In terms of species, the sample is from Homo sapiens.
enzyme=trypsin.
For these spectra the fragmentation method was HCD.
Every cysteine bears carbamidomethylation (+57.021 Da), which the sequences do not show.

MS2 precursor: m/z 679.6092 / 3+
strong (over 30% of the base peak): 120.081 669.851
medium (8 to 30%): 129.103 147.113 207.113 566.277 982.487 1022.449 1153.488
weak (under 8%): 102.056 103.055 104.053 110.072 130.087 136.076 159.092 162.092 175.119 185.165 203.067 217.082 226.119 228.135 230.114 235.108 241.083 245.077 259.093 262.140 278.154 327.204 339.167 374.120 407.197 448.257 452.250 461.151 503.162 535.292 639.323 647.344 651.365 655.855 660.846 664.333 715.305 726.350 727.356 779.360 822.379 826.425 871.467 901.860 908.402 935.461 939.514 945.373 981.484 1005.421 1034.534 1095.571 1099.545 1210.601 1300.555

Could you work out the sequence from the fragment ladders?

A precursor at m/z 679.6092 with charge 3+ means a neutral mass of 2035.806 Da.

Beginning at water plus a proton (19.018), read the y ions from the C-terminus:
y1 147.113: +128.095 = K
y2 278.154: +131.041 = M
y3 407.197: +129.043 = E
y4 535.292: +128.095 = K
y5 664.333: +129.041 = E
y6 779.360: +115.027 = D
y7 908.402: +129.042 = E
y8 1022.449: +114.047 = N
y9 1153.488: +131.039 = M
y10 1300.555: +147.067 = F
From the last y ion to the whole peptide (MH+): 736.26 = an unassigned stretch

That gives <gap 736.26>FMNEDEKEMK; these steps do not settle the rest.

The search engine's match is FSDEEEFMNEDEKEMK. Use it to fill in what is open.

736.26 = FSDEEE (calculated 736.255)
Its calculated mass is 2035.803 Da, and the precursor gives 2035.806.

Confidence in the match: firm
Labelled peaks:
120.081	immonium F
207.113	a2
129.103	y1-H2O
147.113	y1
1022.449	y8
1153.488	y9
130.087	y1-NH3
945.373	y15^2
235.108	b2
102.056	immonium E
1300.555	y10
278.154	y2
104.053	immonium M
901.860	y14^2
908.402	y7
779.360	y6
374.120	internal DEE
1005.421	y8-NH3
407.197	y3
461.151	internal SDEE
535.292	y4
503.162	internal DEEE
664.333	y5
715.305	y11^2